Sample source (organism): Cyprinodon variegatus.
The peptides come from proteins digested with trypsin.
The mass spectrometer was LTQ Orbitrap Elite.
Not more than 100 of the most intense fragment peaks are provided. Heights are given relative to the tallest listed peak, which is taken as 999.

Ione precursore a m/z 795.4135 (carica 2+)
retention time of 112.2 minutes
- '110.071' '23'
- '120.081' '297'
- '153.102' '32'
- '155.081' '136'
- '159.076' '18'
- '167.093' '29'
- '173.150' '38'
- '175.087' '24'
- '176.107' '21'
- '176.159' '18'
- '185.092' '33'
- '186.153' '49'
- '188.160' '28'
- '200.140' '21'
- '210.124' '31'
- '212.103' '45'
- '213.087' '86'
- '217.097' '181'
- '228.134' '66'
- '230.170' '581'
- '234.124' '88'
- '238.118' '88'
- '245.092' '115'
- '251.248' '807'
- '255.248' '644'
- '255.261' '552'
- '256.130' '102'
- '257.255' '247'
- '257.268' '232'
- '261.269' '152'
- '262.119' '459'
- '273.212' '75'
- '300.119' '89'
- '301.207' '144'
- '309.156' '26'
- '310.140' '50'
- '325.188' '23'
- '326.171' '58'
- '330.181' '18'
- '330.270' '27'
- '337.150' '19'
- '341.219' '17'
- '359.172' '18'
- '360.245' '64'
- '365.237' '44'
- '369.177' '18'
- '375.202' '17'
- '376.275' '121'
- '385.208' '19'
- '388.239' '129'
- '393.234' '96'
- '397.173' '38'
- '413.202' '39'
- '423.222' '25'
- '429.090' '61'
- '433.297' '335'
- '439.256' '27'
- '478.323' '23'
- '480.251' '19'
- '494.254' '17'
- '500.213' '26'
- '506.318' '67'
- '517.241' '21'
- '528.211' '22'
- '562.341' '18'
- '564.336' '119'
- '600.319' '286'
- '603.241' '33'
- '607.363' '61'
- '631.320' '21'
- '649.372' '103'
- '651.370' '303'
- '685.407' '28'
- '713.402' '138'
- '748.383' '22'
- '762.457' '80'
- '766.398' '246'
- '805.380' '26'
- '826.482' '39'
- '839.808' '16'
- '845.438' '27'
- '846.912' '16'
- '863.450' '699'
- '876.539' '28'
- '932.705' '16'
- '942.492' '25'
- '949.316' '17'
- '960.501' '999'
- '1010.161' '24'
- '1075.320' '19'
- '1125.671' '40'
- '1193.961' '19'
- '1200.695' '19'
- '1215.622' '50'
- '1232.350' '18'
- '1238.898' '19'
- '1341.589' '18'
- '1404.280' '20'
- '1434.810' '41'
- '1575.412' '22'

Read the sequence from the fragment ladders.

In neutral form, the 2+ precursor at m/z 795.4135 has a mass of 1588.812 Da.

The y ladder begins at 19.018 (water plus a proton) and is read from the C-terminus:
y1 376.275: +357.257 = K(+229.16)
y2 433.297: +57.022 = G
y3 564.336: +131.039 = M
y4 651.370: +87.034 = S
y5 766.398: +115.028 = D
y6 863.450: +97.052 = P
y7 960.501: +97.051 = P
y ion 1215.622: +255.121 = a stretch that the mass alone does not identify
Mass difference, last y ion to MH+: 374.20 = a stretch that the mass alone does not identify

Stepping through the b ions from the N-terminus, beginning from a proton (1.007):
b2 262.119: +261.112 = a gap that could be F + N
b3 375.202: +113.083 = L/I

These steps get as far as <gap 261.112>L<gap 255.121>PPDSMGK(+229.16), leaving the gaps open. L is written for L/I.

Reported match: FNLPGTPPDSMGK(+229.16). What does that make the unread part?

261.112 = FN (calculated 261.111)
255.121 = PGT (calculated 255.122)
Its calculated mass is 1588.812 Da, and the precursor gives 1588.812.

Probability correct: 0.99
Fragment assignments: 120.081 immonium F, 230.170 cleaved tag, 234.124 a2, 238.118 int(PGT-H2O), 245.092 b2-NH3, 256.130 int(PGT), 262.119 b2, 300.119 int(PDS), 310.140 int(PPD), 325.188 int(NLP), 375.202 b3, 376.275 y1, 397.173 int(PPDS), 423.222 y6-H2O 2+, 433.297 y2, 528.211 int(PPDSM), 564.336 y3, 651.370 y4, 748.383 y5-H2O, 766.398 y5, 845.438 y6-H2O, 863.450 y6, 942.492 y7-H2O, 960.501 y7, 1215.622 y10